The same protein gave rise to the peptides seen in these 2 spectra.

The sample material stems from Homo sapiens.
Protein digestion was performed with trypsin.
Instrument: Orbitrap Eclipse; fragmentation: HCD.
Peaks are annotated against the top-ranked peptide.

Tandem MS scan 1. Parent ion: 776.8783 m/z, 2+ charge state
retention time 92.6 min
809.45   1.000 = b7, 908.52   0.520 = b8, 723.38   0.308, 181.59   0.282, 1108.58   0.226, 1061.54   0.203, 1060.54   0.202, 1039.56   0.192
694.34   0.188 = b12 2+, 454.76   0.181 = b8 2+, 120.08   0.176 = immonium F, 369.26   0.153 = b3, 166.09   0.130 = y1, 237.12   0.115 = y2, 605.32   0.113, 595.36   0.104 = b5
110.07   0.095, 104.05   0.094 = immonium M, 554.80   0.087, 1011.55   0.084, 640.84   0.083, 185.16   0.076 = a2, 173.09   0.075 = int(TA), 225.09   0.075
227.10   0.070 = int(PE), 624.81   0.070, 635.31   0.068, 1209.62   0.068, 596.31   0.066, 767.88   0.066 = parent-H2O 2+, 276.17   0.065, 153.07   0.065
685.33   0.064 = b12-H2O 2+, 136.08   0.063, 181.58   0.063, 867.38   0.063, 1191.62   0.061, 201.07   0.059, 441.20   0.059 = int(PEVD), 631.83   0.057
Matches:
1. LVRPEVDVM(ox)C(cam)TAF [high]

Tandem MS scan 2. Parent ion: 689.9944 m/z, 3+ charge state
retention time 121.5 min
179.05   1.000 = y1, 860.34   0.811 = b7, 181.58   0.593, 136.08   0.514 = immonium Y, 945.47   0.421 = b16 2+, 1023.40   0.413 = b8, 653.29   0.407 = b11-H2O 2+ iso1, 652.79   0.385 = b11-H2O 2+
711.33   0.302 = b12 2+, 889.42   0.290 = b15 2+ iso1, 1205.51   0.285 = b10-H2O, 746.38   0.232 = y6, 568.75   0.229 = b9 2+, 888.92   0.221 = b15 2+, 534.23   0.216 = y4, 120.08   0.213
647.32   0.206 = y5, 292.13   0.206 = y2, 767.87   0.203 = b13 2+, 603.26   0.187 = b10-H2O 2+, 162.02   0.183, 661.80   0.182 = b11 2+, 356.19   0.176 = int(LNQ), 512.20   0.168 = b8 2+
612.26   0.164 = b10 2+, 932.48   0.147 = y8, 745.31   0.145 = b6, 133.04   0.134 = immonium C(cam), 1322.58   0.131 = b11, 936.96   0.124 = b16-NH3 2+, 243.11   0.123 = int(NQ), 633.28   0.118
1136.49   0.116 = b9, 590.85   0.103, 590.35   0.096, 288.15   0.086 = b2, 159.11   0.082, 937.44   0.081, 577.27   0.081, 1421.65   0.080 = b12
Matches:
1. RMPC(cam)AEDYLSVVLNQLC(cam) [high]

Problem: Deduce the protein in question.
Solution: Albumin (ALB, P02768).

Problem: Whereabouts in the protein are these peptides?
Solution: LVRPEVDVMCTAF (139-151), RMPCAEDYLSVVLNQLC (469-485).

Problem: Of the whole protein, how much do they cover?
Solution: Of the 609 residues in the protein, the peptides cover 30, or 5%.